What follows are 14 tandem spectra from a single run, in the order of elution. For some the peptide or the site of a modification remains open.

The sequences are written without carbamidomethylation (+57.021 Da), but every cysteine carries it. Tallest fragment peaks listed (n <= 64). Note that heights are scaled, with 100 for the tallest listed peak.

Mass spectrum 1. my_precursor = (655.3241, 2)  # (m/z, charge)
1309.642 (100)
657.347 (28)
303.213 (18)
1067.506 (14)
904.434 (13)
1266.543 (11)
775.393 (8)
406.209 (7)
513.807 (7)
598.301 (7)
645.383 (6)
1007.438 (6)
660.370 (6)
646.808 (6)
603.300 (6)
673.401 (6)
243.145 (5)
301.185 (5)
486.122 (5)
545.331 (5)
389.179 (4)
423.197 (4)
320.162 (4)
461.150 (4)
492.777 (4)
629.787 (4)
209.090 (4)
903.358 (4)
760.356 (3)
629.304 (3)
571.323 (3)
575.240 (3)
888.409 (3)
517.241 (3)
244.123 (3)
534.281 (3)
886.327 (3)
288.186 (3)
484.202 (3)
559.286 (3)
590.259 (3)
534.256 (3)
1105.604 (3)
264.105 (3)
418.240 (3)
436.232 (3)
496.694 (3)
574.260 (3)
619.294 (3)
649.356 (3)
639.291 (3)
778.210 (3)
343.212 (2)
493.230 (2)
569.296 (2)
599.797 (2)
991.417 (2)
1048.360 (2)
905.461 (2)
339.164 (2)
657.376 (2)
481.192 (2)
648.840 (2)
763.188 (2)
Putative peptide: unidentified
Precursor neutral mass: 1308.634 Da

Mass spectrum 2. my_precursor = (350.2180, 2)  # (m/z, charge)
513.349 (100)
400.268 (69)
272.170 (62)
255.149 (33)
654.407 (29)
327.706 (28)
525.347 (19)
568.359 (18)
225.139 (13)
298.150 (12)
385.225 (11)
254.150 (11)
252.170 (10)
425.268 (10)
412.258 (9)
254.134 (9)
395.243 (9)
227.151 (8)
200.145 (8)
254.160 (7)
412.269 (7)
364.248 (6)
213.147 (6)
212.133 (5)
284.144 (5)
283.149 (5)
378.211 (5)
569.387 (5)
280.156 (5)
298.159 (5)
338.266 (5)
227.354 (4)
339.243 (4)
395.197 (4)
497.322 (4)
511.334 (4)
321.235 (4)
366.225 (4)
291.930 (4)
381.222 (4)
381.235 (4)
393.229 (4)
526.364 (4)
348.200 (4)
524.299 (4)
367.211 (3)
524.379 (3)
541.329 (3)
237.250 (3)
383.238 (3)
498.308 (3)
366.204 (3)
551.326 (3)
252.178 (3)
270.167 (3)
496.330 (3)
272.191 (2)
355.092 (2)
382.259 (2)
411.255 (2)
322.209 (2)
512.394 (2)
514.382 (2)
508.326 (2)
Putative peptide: none found
Precursor neutral mass: 698.421 Da

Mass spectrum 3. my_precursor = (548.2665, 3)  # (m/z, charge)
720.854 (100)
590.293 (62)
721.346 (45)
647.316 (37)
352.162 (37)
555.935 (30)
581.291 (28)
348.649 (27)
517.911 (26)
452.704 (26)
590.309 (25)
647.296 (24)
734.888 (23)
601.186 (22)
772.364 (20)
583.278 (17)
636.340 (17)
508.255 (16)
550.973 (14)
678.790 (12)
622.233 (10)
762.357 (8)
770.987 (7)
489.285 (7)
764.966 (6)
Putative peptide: TTFDEREQGFERK
Reliability: 80%
Precursor neutral mass: 1641.778 Da
Fragment ions: 636.340 y(5), 647.316 y(10) 2+, 720.854 y(11) 2+, 581.291 y(9)-NH3 2+, 762.357 y(12)-H2O 2+

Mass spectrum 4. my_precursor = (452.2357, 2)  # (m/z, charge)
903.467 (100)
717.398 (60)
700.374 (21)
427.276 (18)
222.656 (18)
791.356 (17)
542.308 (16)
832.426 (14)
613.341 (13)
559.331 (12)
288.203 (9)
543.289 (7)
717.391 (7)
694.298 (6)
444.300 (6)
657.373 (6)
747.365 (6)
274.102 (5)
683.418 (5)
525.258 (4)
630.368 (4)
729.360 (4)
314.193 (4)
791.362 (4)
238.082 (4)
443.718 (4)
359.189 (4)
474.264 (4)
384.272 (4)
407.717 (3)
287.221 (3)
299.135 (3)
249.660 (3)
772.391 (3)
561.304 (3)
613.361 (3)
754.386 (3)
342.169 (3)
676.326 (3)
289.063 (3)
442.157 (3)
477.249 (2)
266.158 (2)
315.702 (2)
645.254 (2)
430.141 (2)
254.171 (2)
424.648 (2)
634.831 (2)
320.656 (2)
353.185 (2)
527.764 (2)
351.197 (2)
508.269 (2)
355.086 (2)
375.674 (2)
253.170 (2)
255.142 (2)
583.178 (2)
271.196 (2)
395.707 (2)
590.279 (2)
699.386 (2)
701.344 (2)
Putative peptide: no peptide assigned
Precursor neutral mass: 902.457 Da

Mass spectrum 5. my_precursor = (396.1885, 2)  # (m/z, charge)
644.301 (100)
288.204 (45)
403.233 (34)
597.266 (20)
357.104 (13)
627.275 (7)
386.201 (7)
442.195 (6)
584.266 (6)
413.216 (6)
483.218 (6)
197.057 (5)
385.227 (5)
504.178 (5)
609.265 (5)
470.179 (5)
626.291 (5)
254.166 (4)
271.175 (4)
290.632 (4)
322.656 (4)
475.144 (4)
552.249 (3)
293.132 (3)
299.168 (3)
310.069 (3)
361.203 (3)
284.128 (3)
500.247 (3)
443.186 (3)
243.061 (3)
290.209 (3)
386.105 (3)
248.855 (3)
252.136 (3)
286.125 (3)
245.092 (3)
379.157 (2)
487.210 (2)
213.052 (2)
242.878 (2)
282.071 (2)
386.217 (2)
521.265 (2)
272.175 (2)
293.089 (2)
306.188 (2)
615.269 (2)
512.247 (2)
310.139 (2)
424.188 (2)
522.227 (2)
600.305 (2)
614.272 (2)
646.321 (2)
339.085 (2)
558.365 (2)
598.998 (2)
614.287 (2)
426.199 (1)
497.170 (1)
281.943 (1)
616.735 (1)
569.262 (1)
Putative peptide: unknown
Precursor neutral mass: 790.362 Da

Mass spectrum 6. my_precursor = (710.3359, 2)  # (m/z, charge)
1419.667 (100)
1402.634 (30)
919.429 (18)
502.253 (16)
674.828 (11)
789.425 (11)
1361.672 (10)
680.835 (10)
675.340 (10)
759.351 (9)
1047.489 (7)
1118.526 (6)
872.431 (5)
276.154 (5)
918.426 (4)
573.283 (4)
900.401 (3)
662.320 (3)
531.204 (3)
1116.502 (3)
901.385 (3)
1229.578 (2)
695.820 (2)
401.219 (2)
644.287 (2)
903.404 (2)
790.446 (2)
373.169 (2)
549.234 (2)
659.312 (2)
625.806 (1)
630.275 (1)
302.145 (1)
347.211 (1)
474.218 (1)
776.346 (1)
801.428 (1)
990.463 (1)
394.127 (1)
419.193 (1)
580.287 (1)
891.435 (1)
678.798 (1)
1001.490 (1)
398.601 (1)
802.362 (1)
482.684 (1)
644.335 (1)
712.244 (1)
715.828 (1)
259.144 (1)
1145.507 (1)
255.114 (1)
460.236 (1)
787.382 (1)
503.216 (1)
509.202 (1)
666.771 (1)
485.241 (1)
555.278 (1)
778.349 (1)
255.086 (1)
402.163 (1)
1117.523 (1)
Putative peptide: no confident match
Precursor neutral mass: 1418.657 Da

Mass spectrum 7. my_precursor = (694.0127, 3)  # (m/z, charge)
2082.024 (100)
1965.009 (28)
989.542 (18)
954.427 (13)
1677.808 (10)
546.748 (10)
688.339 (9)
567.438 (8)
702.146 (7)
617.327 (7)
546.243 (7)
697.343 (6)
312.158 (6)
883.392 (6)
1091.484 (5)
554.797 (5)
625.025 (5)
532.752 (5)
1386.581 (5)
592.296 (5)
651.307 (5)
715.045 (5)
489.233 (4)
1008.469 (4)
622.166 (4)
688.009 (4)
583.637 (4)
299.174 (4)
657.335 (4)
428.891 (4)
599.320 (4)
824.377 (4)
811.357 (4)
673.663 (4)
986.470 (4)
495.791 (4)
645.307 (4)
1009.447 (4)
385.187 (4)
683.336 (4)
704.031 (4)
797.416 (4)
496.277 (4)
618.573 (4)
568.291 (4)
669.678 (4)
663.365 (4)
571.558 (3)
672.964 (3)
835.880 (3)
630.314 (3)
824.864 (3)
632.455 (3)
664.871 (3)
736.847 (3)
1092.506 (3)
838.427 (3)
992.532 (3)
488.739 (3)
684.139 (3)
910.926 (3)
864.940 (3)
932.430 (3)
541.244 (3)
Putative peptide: no confident match
Precursor neutral mass: 2079.016 Da

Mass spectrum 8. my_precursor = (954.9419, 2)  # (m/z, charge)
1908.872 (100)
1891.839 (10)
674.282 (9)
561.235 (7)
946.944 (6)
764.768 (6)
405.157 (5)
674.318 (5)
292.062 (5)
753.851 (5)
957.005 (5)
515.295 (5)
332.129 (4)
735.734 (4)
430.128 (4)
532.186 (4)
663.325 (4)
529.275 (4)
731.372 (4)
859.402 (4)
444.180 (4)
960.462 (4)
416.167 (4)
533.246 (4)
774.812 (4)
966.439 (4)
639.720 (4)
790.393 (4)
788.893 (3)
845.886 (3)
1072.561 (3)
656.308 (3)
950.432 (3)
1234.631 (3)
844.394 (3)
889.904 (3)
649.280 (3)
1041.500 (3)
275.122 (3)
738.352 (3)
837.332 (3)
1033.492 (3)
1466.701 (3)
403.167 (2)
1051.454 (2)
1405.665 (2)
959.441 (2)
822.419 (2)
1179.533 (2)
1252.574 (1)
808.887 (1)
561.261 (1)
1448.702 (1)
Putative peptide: none found
Precursor neutral mass: 1907.869 Da

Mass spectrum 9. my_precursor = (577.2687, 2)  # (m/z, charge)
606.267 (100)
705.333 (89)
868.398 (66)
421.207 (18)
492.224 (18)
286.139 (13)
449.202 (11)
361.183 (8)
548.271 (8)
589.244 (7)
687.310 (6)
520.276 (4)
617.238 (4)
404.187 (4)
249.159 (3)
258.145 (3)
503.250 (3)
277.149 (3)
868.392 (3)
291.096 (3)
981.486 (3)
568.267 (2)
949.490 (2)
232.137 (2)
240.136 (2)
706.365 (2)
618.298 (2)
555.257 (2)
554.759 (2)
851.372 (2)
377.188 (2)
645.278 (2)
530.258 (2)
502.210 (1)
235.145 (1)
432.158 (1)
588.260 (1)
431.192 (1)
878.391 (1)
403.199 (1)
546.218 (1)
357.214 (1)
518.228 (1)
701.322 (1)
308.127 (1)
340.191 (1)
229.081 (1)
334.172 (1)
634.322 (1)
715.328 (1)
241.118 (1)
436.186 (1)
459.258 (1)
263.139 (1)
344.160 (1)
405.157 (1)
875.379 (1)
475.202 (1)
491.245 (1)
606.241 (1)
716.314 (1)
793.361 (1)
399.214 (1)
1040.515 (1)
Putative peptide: no confident match
Precursor neutral mass: 1152.523 Da

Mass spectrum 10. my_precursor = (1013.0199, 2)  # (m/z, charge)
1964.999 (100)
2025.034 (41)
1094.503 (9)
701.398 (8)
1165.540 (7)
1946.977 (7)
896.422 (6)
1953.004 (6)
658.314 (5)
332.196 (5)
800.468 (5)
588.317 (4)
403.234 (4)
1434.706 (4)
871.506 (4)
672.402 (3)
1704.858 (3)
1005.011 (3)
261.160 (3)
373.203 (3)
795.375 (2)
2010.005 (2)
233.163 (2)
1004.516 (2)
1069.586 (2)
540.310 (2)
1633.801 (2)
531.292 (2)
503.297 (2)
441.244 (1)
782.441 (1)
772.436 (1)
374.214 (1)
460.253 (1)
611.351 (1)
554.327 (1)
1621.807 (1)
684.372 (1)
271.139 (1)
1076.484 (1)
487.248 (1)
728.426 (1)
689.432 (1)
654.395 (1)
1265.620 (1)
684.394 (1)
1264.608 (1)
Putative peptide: unassigned
Precursor neutral mass: 2024.025 Da

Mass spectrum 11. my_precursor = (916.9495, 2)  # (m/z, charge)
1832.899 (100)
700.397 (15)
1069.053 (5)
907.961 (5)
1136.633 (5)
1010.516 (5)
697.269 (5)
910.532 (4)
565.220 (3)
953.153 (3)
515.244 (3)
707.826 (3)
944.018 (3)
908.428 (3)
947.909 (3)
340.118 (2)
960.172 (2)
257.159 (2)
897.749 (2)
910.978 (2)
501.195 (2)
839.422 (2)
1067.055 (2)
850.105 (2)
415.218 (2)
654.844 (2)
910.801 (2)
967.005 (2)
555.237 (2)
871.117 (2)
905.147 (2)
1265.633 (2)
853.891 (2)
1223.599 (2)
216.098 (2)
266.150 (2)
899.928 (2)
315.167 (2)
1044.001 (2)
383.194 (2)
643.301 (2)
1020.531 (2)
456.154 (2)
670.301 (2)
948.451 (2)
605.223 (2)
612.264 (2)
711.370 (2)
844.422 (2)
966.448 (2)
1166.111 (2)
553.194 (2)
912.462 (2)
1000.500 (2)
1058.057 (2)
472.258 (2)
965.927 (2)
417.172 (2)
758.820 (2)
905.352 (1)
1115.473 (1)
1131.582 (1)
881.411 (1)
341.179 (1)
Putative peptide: no reliable match
Precursor neutral mass: 1831.884 Da

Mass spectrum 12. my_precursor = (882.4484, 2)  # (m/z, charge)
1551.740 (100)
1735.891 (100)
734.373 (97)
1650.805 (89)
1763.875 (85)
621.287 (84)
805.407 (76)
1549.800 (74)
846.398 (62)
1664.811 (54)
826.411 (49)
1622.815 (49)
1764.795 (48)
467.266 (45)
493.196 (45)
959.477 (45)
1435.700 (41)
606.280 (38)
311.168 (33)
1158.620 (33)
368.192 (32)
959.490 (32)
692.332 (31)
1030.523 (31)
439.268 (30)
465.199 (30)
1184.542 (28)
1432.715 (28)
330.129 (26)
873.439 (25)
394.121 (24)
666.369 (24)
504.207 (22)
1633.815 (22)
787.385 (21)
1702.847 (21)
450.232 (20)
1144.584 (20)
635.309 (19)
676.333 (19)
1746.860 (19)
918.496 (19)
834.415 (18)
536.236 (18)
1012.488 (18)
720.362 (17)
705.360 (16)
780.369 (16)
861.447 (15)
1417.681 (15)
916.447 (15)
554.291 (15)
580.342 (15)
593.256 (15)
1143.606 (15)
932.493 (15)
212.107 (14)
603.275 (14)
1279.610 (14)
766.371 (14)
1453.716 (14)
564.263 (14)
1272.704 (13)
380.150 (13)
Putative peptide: no reliable match
Precursor neutral mass: 1762.882 Da

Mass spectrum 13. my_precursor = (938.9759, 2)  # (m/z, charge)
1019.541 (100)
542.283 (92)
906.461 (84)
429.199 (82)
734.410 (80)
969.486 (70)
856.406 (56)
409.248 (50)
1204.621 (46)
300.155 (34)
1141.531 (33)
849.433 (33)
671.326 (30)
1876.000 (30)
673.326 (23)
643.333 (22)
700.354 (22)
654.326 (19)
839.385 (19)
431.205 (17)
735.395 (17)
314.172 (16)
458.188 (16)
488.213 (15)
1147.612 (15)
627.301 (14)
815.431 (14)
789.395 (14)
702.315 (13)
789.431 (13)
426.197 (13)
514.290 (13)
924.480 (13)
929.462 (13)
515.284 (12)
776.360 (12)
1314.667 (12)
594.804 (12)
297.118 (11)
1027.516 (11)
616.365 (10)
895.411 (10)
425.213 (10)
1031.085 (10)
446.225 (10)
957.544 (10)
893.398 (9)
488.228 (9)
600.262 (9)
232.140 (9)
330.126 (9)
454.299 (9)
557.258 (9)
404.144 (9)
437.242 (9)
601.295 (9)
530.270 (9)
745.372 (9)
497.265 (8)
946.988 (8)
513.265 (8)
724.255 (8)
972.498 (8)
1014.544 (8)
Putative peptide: none found
Precursor neutral mass: 1875.937 Da
Several fragments fit a peptide of similar m/z: DLAELEGQLGDPDLYVK (2+, m/z 937.97): 300.155 b(3), 409.248 y(3), 429.199 b(4), 542.283 b(5), 671.326 b(6), 734.410 y(6), 849.433 y(7), 856.406 b(8), 906.461 y(8), 969.486 b(9), 1019.541 y(9), 1141.531 b(11), 1204.621 y(11)

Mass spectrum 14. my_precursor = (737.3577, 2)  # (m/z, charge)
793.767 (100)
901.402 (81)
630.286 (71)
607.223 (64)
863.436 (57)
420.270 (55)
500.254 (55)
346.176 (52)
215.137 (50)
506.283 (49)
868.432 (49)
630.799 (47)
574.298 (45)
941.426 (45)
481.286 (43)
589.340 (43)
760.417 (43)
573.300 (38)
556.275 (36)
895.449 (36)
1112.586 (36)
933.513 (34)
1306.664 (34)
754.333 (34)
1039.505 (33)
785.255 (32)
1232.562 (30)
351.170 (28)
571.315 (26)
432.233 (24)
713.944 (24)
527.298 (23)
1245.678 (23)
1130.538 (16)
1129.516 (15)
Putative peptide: unknown
Precursor neutral mass: 1472.701 Da

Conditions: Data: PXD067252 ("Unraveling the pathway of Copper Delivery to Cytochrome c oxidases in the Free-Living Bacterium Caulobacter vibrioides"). Sample: Caulobacter vibrioides NA1000. The proteins underwent trypsin digestion. The instrument was timsTOF Pro.